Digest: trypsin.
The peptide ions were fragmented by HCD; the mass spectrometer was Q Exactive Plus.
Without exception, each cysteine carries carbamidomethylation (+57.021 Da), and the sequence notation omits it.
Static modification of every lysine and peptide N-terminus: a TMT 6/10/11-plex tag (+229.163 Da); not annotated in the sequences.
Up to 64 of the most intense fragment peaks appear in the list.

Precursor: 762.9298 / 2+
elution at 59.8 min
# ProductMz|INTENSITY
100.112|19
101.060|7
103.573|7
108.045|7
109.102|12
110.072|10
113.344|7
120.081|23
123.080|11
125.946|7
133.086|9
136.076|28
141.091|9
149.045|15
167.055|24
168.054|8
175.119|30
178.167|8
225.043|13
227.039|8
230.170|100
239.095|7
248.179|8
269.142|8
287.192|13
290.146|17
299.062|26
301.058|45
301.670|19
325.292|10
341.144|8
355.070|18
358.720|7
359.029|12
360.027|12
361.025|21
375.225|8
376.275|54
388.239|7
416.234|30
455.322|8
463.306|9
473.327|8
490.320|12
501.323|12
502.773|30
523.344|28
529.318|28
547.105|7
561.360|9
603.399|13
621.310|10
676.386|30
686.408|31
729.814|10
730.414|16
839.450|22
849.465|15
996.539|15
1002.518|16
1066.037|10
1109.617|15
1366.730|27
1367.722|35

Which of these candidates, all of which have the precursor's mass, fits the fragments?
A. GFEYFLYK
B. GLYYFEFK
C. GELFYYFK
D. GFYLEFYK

Candidate C.

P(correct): 99%
Peak labels:
mz,ion
376.28,y1
523.34,y2
686.41,y3
849.47,y4
996.54,y5
1109.62,y6
287.19,b1
416.23,b2
529.32,b3
676.39,b4
839.45,b5
1002.52,b6
388.24,a2
501.32,a3
120.08,immonium F
136.08,immonium Y
230.17,cleaved tag